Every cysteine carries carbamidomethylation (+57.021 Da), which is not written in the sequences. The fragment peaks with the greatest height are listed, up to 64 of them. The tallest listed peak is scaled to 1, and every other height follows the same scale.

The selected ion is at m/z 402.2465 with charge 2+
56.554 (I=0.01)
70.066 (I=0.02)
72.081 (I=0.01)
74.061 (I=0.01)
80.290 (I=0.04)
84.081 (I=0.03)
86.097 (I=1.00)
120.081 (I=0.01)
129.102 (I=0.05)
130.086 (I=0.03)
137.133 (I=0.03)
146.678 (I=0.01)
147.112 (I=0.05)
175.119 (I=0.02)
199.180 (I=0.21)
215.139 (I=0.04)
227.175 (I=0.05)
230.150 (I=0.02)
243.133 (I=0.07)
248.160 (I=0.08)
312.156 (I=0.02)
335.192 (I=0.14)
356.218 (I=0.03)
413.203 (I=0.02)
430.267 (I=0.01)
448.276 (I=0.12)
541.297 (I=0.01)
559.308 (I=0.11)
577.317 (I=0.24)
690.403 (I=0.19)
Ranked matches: {"ILELSTK": "almost certain, 99%"}
Modifications: none
Molecular formula: C36H66N8O12
Calculated mass: 802.4800 Da
Precursor error: -2.0 ppm
Intensity explained: 92%
Bonds covered: 6 of 6
From protein: ANK_REP_REGION domain-containing protein (A0A3Q0KJ74)
Species: Schistosoma mansoni
Measured neutral mass: 802.478 Da
Fragment ions:
* 74.061 = T immonium
* 84.081 = K-NH3 immonium
* 86.097 = L/I immonium
* 129.102 = y1-H2O
* 130.086 = y1-NH3
* 147.112 = y1
* 199.180 = a2
* 215.139 = int LE-CO
* 227.175 = b2
* 230.150 = y2-H2O
* 243.133 = int LE
* 248.160 = y2
* 335.192 = y3
* 356.218 = b3
* 430.267 = y4-H2O
* 448.276 = y4
* 559.308 = y5-H2O
* 577.317 = y5
* 690.403 = y6

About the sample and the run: Source organism: Schistosoma mansoni. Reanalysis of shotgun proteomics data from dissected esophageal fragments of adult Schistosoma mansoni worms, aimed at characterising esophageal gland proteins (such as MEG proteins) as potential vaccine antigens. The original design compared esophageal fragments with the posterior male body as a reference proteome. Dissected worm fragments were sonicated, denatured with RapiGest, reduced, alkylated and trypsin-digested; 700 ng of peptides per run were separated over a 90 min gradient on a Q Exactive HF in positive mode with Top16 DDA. Recorded for this sample: material: esophageal fragment of adult worm; time: adult, 45 days after mouse infection. The digestion used trypsin. The mass spectrometer was Q Exactive HF.